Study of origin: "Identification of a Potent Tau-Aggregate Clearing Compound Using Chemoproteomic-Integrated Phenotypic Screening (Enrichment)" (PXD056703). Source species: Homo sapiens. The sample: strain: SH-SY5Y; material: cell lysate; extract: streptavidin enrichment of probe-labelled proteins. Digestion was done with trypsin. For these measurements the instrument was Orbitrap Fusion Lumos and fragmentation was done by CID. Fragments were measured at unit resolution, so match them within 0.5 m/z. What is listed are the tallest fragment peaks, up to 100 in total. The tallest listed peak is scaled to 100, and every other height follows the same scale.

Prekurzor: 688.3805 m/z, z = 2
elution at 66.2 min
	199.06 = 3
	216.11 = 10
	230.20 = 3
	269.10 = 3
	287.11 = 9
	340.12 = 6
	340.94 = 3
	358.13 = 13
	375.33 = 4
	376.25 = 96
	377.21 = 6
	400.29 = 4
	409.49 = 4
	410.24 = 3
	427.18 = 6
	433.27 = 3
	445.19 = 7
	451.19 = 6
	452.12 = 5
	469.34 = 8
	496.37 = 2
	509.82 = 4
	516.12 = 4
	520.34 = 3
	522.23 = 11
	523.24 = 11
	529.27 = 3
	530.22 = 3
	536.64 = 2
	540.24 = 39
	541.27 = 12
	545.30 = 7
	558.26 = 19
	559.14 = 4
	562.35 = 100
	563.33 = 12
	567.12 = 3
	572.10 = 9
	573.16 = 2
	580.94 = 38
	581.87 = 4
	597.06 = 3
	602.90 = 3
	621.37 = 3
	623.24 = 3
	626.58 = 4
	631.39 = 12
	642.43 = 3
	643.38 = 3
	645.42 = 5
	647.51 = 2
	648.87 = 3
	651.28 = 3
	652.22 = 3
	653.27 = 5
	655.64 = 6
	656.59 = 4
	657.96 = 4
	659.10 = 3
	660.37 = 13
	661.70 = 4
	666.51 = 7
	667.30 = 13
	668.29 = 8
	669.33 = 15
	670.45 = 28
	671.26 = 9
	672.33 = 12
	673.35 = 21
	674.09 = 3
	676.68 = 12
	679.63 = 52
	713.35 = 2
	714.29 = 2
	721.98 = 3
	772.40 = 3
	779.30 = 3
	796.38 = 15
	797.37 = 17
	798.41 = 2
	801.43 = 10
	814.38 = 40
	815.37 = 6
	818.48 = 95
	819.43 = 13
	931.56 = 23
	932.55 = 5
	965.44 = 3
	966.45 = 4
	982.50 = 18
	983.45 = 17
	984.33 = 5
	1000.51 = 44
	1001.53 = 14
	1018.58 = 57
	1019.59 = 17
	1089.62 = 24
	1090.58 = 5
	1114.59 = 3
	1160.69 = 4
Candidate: NTAASLQQWK[TMT6plex]
Est. probability: 99%
Modified residues: a TMT 6/10/11-plex tag on K10; Calculated monoisotopic mass: 1374.7459 Da; Precursor error: +0.4 ppm; Share of listed intensity explained: 72%; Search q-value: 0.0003; From protein: Survival motor neuron protein (SMN1, Q16637)
Peak assignments: 562.35 y2 | 376.25 y1 | 818.48 y4 | 1018.58 y6 | 679.63 prec-H2O 2+ | 1000.51 b9 | 814.38 b8 | 540.24 b6-H2O | 580.94 y8 2+ | 1089.62 y7 | 931.56 y5 | 673.35 y3-NH3 | 558.26 b6 | 982.50 b9-H2O | 797.37 b8-NH3 | 1019.59 y6 M+1 | 796.38 b8-H2O | 669.33 b7-NH3 | 358.13 b4 | 819.43 y4 M+1 | 631.39 y9 2+ | 672.33 y3-H2O | 563.33 y2 M+1 | 801.43 y4-NH3 | 216.11 b2 | 287.11 b3 | 445.19 b5 | 815.37 b8 M+1 | 377.21 y1 M+1 | 340.12 b4-H2O | 427.18 b5-H2O | 1090.58 y7 M+1 | 932.55 y5 M+1 | 559.14 b6 M+1 | 509.82 y6 2+ | 1160.69 y8 | 269.10 b3-H2O | 199.06 b2-NH3 | 798.41 b8-NH3 M+1